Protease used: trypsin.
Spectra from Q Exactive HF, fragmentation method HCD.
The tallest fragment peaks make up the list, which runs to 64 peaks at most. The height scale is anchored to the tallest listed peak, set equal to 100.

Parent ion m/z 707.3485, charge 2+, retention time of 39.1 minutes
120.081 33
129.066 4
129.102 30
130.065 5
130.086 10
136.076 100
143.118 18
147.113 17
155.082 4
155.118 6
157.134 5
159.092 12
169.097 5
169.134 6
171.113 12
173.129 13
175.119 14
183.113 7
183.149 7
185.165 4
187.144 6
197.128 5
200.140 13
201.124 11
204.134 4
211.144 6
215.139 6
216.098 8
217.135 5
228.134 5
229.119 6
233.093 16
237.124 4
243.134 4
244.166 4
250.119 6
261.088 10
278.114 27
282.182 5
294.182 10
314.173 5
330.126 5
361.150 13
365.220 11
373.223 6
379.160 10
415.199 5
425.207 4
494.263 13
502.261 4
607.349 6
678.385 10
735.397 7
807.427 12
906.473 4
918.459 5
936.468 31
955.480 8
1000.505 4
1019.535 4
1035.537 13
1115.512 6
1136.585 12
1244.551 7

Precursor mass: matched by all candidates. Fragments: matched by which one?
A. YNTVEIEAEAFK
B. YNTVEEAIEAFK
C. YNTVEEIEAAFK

B = YNTVEEAIEAFK. A count of matched b and y ions gives 10 for A, 12 for B and 10 for C.

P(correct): 0.99
Interpreted peaks:
m/z 120.081: imm. F
m/z 129.102: y1-H2O
m/z 130.086: y1-NH3
m/z 136.076: imm. Y
m/z 147.113: y1
m/z 173.129: internal TV-CO
m/z 183.113: internal TV-H2O
m/z 201.124: internal TV
m/z 215.139: internal IE-CO
m/z 216.098: internal NT
m/z 229.119: internal VE
m/z 243.134: internal IE
m/z 250.119: a2
m/z 261.088: b2-NH3
m/z 278.114: b2
m/z 294.182: y2
m/z 314.173: internal EAI
m/z 361.150: b3-H2O
m/z 365.220: y3
m/z 379.160: b3
m/z 494.263: y4
m/z 607.349: y5
m/z 678.385: y6
m/z 807.427: y7
m/z 918.459: y8-H2O
m/z 936.468: y8
m/z 1035.537: y9
m/z 1136.585: y10